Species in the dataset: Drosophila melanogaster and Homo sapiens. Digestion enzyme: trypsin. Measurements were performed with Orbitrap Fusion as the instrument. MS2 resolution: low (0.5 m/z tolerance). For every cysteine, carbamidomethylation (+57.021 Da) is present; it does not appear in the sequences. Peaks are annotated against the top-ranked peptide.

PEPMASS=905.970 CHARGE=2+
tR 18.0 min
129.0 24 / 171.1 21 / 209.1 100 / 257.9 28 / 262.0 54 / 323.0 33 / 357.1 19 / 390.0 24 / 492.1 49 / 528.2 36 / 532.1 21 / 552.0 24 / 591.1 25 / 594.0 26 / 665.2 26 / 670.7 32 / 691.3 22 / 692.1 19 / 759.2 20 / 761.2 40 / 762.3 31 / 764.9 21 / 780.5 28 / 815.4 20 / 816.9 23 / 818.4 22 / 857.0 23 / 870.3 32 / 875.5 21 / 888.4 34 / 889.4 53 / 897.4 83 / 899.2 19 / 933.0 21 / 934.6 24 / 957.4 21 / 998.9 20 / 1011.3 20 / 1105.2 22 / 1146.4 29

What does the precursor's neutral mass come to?
1809.925 Da, found by subtracting 1.00728 from the m/z and multiplying the difference by 2.

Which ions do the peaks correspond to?
mz,ion
390.0,y3 +NEK
691.3,y6 +STL
1146.4,y10
870.3,y15++
209.1,b2 +AH
323.0,b3 +N
552.0,b5 +TQ
665.2,b6 +L
129.0,y1-H2O
257.9,y2-H2O
761.2,b7-H2O

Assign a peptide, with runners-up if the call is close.
AHNTQLNVELSTLNEK, very high

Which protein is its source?
Dynamin associated protein 160, isoform D (Dap160, M9ND00, Drosophila melanogaster), residues 448 to 463; the same sequence is also encoded elsewhere (other genes: 1).

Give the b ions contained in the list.
b2, b3, b5 and b6.

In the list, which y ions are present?
y3, y6, y10 and y15.

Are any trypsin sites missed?
None were missed.